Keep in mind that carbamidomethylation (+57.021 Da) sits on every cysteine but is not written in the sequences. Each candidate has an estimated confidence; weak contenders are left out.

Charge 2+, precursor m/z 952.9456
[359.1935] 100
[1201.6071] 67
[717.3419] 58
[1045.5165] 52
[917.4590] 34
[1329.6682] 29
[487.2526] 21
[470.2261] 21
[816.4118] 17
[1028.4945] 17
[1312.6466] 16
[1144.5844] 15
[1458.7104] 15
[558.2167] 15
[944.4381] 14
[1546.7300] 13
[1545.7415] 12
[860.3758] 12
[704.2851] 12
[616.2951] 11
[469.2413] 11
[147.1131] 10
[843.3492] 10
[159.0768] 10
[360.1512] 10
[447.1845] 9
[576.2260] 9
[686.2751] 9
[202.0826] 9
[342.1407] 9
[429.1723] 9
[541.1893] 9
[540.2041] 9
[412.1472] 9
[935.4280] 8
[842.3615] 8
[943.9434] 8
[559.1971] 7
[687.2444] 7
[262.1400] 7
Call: TGSNSEQGVQTVTEQPDK
Assignment confidence: almost certain
Mods: none; Molecular formula: C76H125N23O34; Theoretical neutral mass: 1903.8759 Da; Error: +0.4 ppm; Matched intensity: 93%; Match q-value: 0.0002; Protein's organism: Gallus gallus
What each peak is: 147.1131 (y1), 159.0768 (b2), 202.0826 (internal SN), 262.1400 (y2), 342.1407 (b4-H2O), 359.1935 (y3), 360.1512 (b4), 429.1723 (b5-H2O), 447.1845 (b5), 469.2413 (y4-H2O), 470.2261 (y4-NH3), 487.2526 (y4), 558.2167 (b6-H2O), 559.1971 (b6-NH3), 576.2260 (b6), 616.2951 (y5), 686.2751 (b7-H2O), 704.2851 (b7), 717.3419 (y6), 816.4118 (y7), 842.3615 (b9-H2O), 843.3492 (b9-NH3), 860.3758 (b9), 917.4590 (y8), 943.9434 (prec-H2O++), 944.4381 (prec-NH3++), 1028.4945 (y9-NH3), 1045.5165 (y9), 1144.5844 (y10), 1201.6071 (y11), 1312.6466 (y12-NH3), 1329.6682 (y12), 1458.7104 (y13), 1545.7415 (y14)

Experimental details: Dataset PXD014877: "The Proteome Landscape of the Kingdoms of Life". Experimental condition: organism: Gallus gallus; fraction: high-pH fraction 7. The proteins were cleaved with trypsin. The spectra come from Q Exactive, and fragmentation was by HCD.